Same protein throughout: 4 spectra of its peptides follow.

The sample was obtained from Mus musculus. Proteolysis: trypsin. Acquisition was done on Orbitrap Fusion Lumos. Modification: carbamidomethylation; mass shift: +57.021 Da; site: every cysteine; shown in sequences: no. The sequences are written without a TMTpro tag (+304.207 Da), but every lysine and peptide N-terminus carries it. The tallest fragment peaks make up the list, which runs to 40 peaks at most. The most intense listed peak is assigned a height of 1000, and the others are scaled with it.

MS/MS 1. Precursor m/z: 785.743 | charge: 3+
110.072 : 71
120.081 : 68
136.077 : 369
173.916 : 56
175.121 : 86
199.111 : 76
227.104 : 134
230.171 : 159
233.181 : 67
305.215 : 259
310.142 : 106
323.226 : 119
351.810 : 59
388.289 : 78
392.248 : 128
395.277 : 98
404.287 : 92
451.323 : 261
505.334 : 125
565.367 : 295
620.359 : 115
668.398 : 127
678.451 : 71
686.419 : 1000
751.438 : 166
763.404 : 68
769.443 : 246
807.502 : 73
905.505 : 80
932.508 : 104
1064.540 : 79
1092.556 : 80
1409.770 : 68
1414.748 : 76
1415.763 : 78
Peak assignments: 451.323 = y1 | 565.367 = y2 | 678.451 = y3 | 807.502 = y4 | 392.248 = b1 | 505.334 = b2 | 668.398 = b3 | 769.443 = b4 | 932.508 = b5 | 1092.556 = b6 | 751.438 = b4-H2O | 1064.540 = a6 | 136.077 = immonium Y | 305.215 = intact tag
Peptide matches:
1) SLYTYCPETEEINK 99%

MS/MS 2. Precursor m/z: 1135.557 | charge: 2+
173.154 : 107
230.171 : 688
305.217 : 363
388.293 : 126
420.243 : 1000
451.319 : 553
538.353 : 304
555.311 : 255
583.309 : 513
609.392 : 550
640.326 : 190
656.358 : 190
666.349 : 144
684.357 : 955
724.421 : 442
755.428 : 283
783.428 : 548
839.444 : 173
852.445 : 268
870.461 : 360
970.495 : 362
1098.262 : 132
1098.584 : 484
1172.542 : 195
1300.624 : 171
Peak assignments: 451.319 = y1 | 538.353 = y2 | 609.392 = y3 | 724.421 = y4 | 839.444 = y5 | 970.495 = y6 | 1172.542 = y8 | 420.243 = b1 | 583.309 = b2 | 684.357 = b3 | 783.428 = b4 | 870.461 = b5 | 1098.584 = b7 | 1300.624 = b9 | 666.349 = b3-H2O | 852.445 = b5-H2O | 555.311 = a2 | 656.358 = a3 | 755.428 = a4 | 305.217 = intact tag
Peptide matches:
1) DYTVSLDSDMDDASK 99%

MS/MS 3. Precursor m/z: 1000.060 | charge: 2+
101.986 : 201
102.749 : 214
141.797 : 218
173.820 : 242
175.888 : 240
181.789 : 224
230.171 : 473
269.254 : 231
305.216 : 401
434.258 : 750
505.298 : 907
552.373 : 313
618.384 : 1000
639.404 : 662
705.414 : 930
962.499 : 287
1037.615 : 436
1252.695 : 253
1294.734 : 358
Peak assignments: 552.373 = y2 | 639.404 = y3 | 1037.615 = y7 | 434.258 = b1 | 505.298 = b2 | 618.384 = b3 | 705.414 = b4 | 962.499 = b6 | 305.216 = intact tag
Peptide matches:
1) EALSPCPSTISTK 99%

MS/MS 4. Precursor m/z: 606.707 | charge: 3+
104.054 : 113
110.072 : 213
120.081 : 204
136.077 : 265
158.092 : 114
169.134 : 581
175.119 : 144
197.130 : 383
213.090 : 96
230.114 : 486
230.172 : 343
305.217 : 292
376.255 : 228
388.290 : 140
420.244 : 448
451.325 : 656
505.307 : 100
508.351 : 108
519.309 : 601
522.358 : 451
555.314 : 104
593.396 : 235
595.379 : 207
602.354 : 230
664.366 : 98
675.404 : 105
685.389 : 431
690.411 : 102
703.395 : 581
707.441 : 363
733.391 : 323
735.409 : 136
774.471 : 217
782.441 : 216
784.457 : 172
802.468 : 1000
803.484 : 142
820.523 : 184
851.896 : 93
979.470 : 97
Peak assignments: 451.325 = y1 | 522.358 = y2 | 593.396 = y3 | 707.441 = y4 | 820.523 = y5 | 420.244 = b1 | 519.309 = b2 | 703.395 = b4 | 802.468 = b5 | 690.411 = y4-NH3 | 803.484 = y5-NH3 | 685.389 = b4-H2O | 784.457 = b5-H2O | 675.404 = a4 | 774.471 = a5 | 169.134 = int VP-CO | 197.130 = int VP | 305.217 = intact tag
Peptide matches:
1) DVPSVPVLNAAK 99%

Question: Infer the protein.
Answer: Calmodulin-regulated spectrin-associated protein 2 (Camsap2, Q8C1B1).

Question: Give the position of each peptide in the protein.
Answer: DVPSVPVLNAAK (346-357), DYTVSLDSDMDDASK (616-630), EALSPCPSTISTK (644-656), SLYTYCPETEEINK (1383-1396).

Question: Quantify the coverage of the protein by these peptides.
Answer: 4%, that is 54 of 1461 residues.